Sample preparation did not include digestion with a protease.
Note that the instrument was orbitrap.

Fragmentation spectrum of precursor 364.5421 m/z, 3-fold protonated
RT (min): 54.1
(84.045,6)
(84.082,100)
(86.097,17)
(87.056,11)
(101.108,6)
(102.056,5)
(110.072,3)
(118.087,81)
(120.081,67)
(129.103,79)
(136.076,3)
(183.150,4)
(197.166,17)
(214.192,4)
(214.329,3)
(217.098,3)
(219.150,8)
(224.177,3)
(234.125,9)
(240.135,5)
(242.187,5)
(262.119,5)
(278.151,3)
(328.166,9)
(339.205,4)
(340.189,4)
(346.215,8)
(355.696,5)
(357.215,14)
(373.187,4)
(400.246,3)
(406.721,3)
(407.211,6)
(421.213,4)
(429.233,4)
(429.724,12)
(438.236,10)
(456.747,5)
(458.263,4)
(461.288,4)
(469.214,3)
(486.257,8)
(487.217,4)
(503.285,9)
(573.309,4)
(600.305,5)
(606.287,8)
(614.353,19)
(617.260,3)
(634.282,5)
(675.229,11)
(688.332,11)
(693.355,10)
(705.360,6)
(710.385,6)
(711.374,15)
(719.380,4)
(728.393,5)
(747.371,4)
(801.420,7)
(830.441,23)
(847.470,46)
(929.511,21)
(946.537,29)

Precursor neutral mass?
Applying (m/z − 1.00728) × 3 yields 1090.604 Da.

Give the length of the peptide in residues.
9 residues.

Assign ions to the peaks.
{"y1": 118.087, "b2": 242.187, "b3": 357.215, "b4": 486.257, "b5": 614.353, "b6": 728.393, "b7^2+": 438.236, "y3-H2O": 346.215, "b2-H2O": 224.177, "b3-H2O": 339.205, "b3-NH3": 340.189, "b6-H2O": 710.385, "b6-NH3": 711.374, "b6-H2O^2+": 355.696, "b7-H2O^2+": 429.233, "b7-NH3^2+": 429.724, "a1": 101.108, "a2": 214.192, "a4": 458.263, "internal DEKN": 487.217, "imm. E-H2O": 84.045, "imm. K-NH3": 84.082, "imm. L/I": 86.097, "imm. N": 87.056, "imm. E": 102.056, "imm. F": 120.081}

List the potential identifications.
KIDEKNFVV
Est. probability: 99%

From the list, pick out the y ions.
y1.